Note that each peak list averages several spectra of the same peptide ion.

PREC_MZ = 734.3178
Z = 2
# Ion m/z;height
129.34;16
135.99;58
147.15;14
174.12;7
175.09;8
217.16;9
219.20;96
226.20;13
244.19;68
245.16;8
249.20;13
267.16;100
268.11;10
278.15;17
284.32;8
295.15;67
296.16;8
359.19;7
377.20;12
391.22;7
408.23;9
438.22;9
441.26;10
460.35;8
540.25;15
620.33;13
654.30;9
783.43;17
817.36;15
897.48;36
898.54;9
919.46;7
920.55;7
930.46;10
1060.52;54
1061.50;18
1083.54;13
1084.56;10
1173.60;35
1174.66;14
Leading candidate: YMIYNYC(cam)TDPK, probability 0.99
Modifications: carbamidomethylation on C7 | Molecular formula: C66H94N14O20S2 | Backbone bonds with an ion: 9 of 10
Ion assignments: y_1 147.15; y_2 244.19; y_3 359.19; y_4 460.35; y_5 620.33; y_6 783.43; y_7 897.48; y_8 1060.52; y_9 1173.60; b_2 295.15; b_3 408.23; y_2-H2O 226.20; b_2-NH3 278.15; b_3-NH3 391.22; a_2 267.16; y_7 13C 898.54; y_8 13C 1061.50; y_9 13C 1174.66

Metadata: The sample was taken from Zea mays. Frag. method: HCD. Low-resolution MS/MS; allow 0.5 m/z on fragment masses.